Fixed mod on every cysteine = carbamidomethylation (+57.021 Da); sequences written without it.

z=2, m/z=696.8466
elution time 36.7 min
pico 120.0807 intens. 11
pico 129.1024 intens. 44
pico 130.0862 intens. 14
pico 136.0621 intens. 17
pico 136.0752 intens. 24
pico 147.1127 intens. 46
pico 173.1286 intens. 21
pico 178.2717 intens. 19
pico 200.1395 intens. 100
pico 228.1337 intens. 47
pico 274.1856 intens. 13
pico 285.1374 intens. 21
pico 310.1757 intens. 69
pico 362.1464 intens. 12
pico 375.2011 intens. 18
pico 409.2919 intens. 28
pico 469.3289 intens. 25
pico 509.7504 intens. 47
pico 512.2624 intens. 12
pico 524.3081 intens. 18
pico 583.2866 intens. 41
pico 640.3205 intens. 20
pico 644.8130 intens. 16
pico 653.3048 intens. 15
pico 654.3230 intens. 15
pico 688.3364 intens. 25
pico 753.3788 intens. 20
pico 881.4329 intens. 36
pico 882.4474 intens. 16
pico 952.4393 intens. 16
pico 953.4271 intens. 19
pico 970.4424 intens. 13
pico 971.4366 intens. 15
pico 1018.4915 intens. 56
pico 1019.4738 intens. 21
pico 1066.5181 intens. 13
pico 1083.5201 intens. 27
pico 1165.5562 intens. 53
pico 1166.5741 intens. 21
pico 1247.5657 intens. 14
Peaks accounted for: 147.1127 = y1 +K; 310.1757 = y2 +Y; 524.3081 = y4 +TI; 753.3788 = y6 +ND; 881.4329 = y7 +Q; 1018.4915 = y8 +H; 509.7504 = y8^2+; 1165.5562 = y9 +F; 583.2866 = y9^2+; 228.1337 = b2 +NI; 375.2011 = b3 +F; 512.2624 = b4 +H; 640.3205 = b5 +Q; 970.4424 = b8 +NDT; 1083.5201 = b9 +I; 129.1024 = y1-H2O; 130.0862 = y1-NH3; 952.4393 = b8-H2O; 200.1395 = a2; 688.3364 = prec-NH3^2+; 120.0807 = immonium F; 136.0752 = immonium Y
Likeliest peptide: NIFHQNDTIYK
Match confidence: 0.99
Backbone bonds with an ion: 8 of 10 | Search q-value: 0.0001 | Protein match: Cytochrome P450 4A10 (Cyp4a10, O88833) | Position in protein: 233-243 | Protein's organism: Mus musculus

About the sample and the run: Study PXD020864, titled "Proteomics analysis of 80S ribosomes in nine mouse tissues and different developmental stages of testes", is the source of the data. Origin (species): Mus musculus. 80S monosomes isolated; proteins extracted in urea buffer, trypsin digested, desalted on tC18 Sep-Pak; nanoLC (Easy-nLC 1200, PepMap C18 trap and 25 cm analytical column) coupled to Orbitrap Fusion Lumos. Conditions of this sample: material: liver; time: adult; extract: 80S ribosome (monosome) proteins. The proteins had been digested by trypsin. Fragmentation by HCD; spectra measured on Orbitrap Fusion Lumos.